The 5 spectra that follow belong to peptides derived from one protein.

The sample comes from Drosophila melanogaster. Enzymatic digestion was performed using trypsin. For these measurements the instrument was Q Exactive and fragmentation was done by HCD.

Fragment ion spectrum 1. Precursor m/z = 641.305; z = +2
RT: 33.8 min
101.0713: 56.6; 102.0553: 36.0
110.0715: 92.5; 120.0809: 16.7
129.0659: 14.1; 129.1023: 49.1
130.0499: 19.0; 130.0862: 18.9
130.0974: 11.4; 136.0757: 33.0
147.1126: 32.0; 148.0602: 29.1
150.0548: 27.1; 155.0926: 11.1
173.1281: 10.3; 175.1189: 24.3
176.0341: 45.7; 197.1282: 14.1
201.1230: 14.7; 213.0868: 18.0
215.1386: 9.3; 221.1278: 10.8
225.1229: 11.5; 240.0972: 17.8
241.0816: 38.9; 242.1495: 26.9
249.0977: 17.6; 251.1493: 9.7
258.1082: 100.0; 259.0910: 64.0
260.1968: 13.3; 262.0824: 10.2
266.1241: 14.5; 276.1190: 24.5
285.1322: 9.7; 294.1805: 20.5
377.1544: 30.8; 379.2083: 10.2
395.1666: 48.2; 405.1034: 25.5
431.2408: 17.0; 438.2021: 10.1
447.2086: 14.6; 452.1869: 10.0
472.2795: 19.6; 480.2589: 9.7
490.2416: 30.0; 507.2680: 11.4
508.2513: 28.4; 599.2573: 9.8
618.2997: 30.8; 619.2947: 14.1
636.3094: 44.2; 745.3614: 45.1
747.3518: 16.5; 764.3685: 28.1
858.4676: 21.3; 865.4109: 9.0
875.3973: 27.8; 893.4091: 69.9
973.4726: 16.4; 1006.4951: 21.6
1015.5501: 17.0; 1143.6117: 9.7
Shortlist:
* EQHLQQELQE: confident
Assignments: 101.0713 = imm(Q); 102.0553 = a1; 110.0715 = imm(H); 130.0499 = y1-18; 148.0602 = y1; 240.0972 = b2-18; 241.0816 = b2-17; 242.1495 = int(LQ); 251.1493 = int(HL); 258.1082 = b2; 259.0910 = y2-17; 266.1241 = int(QH); 276.1190 = y2; 377.1544 = b3-18; 379.2083 = int(QHL); 395.1666 = b3; 438.2021 = b7-18(2+); 447.2086 = b7(2+); 480.2589 = a4; 490.2416 = b4-18; 507.2680 = int(QHLQ); 508.2513 = b4; 618.2997 = b5-18; 636.3094 = b5; 764.3685 = b6; 865.4109 = a7; 875.3973 = b7-18; 893.4091 = b7; 1006.4951 = b8

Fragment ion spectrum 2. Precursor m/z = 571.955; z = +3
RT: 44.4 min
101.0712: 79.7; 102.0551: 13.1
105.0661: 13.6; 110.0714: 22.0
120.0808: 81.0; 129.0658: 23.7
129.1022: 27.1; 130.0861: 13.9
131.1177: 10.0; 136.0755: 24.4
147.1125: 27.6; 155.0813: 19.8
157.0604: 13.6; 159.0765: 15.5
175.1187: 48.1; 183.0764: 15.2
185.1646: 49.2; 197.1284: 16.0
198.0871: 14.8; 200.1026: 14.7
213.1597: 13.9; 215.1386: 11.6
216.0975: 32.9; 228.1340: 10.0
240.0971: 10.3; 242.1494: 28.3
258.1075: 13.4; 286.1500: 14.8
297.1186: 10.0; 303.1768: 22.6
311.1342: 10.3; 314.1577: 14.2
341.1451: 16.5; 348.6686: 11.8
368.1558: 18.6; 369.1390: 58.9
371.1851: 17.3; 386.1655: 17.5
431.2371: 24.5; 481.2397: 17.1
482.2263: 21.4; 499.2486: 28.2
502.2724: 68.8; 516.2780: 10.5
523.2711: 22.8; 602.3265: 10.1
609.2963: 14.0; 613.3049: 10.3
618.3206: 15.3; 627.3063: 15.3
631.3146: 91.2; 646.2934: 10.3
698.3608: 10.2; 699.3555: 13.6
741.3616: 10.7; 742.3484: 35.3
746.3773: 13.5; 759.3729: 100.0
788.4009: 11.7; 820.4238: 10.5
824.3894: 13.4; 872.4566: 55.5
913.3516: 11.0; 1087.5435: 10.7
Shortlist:
* QAN(deam)ALQSQLQEAQQR: probable
Assignments: 101.0712 = a1; 102.0551 = imm(E); 175.1187 = y1; 183.0764 = b2-17; 198.0871 = int(QS-18); 200.1026 = b2; 216.0975 = int(QS); 240.0971 = int(QE-18); 242.1494 = int(LQ); 258.1075 = int(QE); 286.1500 = y2-17; 297.1186 = b3-18; 303.1768 = y2; 368.1558 = b4-18; 369.1390 = b4-17; 371.1851 = y6-18(2+); 386.1655 = b4; 431.2371 = y3; 481.2397 = b5-18; 482.2263 = b5-17; 499.2486 = b5; 502.2724 = y4; 609.2963 = b6-18; 613.3049 = y5-18; 627.3063 = b6; 631.3146 = y5; 741.3616 = y6-18; 742.3484 = y6-17; 759.3729 = y6; 824.3894 = b8-18; 872.4566 = y7; 1087.5435 = y9

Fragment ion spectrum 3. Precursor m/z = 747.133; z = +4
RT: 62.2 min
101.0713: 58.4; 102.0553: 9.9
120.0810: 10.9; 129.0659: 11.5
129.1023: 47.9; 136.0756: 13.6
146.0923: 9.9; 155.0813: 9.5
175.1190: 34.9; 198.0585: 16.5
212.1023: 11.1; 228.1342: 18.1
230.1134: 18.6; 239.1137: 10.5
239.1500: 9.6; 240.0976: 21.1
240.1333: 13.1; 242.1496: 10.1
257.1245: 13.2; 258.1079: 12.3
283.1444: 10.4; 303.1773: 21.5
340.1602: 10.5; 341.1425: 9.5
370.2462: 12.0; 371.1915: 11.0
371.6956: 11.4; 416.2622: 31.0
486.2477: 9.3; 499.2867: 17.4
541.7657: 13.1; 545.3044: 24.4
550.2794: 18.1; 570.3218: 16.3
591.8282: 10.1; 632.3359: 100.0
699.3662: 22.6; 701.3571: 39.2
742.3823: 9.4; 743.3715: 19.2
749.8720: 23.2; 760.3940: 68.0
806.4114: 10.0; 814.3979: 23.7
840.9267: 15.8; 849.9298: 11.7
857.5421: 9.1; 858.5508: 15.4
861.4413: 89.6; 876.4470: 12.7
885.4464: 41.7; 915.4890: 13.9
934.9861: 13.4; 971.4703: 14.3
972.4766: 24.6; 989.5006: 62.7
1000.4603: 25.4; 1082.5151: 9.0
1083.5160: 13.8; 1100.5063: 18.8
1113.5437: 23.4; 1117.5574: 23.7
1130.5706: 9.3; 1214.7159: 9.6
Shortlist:
* KQLEAEN(deam)ADLKQELSAVQQTQSELQR: confident
Assignments: 101.0713 = imm(Q); 102.0553 = imm(E); 120.0810 = b2-18(2+); 175.1190 = y1; 212.1023 = int(QT-18); 228.1342 = int(VQ); 230.1134 = int(QT); 239.1500 = b2-18; 240.0976 = int(QE-18); 240.1333 = b2-17; 242.1496 = int(QL); 257.1245 = int(QQ); 258.1079 = int(QE); 303.1773 = y2; 370.2462 = b3; 371.1915 = int(QLE); 371.6956 = y6-18(2+); 416.2622 = y3; 486.2477 = y8-18(2+); 499.2867 = b4; 545.3044 = y4; 550.2794 = y9-18(2+); 570.3218 = b5; 632.3359 = y5; 699.3662 = b6; 742.3823 = y6-18; 743.3715 = y6-17; 749.8720 = b13(2+); 760.3940 = y6; 806.4114 = b14(2+); 814.3979 = b7; 840.9267 = b15-18(2+); 849.9298 = b15(2+); 861.4413 = y7; 876.4470 = b16-18(2+); 934.9861 = b17(2+); 972.4766 = y8-17; 989.5006 = y8; 1000.4603 = b9; 1113.5437 = b10; 1117.5574 = y9

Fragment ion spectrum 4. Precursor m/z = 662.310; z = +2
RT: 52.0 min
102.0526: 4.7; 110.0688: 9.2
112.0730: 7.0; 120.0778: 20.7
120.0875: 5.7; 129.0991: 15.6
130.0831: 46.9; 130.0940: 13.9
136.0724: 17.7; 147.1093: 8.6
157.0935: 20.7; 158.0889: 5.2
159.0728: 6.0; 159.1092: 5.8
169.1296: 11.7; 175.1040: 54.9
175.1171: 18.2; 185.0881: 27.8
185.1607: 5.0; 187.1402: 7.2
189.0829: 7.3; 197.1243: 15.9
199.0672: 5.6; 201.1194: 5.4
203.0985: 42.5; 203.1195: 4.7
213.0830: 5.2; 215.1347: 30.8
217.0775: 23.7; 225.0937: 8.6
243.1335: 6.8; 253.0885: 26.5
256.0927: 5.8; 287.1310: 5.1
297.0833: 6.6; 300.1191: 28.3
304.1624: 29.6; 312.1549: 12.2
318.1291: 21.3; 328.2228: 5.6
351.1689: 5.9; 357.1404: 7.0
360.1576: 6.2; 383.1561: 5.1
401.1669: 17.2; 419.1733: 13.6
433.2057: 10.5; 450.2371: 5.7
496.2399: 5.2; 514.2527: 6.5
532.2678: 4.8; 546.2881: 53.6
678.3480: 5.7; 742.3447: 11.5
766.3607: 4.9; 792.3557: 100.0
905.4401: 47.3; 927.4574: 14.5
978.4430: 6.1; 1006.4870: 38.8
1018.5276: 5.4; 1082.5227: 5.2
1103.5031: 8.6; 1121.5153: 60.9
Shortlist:
* TTN(deam)TLMDLEER: confident
Assignments: 175.1171 = y1; 243.1335 = int(LE); 287.1310 = y2-17; 300.1191 = b3-18; 304.1624 = y2; 318.1291 = b3; 360.1576 = int(LMD); 401.1669 = b4-18; 419.1733 = b4; 433.2057 = y3; 514.2527 = b5-18; 546.2881 = y4; 792.3557 = y6; 905.4401 = y7; 1006.4870 = y8; 1103.5031 = y9-18; 1121.5153 = y9

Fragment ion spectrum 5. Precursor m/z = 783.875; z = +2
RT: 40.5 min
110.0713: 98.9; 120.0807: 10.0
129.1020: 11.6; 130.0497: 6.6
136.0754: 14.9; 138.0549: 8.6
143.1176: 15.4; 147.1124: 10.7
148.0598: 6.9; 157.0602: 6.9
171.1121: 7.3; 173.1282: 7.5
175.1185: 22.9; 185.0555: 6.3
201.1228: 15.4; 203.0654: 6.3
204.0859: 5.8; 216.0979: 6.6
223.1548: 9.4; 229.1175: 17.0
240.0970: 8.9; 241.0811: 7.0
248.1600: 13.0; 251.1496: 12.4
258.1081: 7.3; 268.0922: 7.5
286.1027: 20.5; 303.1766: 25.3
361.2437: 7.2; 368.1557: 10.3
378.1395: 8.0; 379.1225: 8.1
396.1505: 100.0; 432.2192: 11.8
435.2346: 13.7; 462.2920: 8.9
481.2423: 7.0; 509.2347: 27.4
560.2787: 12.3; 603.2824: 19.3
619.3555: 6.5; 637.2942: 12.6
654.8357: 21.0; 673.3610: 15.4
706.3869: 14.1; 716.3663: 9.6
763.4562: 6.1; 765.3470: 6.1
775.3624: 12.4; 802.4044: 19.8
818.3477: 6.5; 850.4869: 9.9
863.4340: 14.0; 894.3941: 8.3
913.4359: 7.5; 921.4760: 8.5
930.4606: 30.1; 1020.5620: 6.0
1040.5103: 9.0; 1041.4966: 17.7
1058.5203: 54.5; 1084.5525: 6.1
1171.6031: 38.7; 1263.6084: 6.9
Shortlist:
* EQ(deam)HLQQELQEQR: probable
Assignments: 110.0713 = imm(H); 175.1185 = y1; 223.1548 = int(HL-28); 240.0970 = int(QE-18); 241.0811 = b2-18; 251.1496 = int(HL); 258.1081 = int(QE); 303.1766 = y2; 368.1557 = a3; 378.1395 = b3-18; 379.1225 = b3-17; 396.1505 = b3; 432.2192 = y3; 481.2423 = a4; 509.2347 = b4; 560.2787 = y4; 637.2942 = b5; 654.8357 = y10(2+); 673.3610 = y5; 765.3470 = b6; 775.3624 = prec-17(2+); 802.4044 = y6; 894.3941 = b7; 913.4359 = y7-17; 930.4606 = y7; 1040.5103 = y8-18; 1041.4966 = y8-17; 1058.5203 = y8; 1171.6031 = y9

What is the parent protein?
Aluminum tubes, isoform G (alt, Q960Y8).

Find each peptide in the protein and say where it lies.
KQLEAENADLKQELSAVQQTQSELQR (508-533), QANALQSQLQEAQQR (612-626), EQHLQQELQE (634-643), EQHLQQELQEQR (634-645), TTNTLMDLEER (834-844).

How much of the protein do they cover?
Of 874 residues, they cover 64 (7%).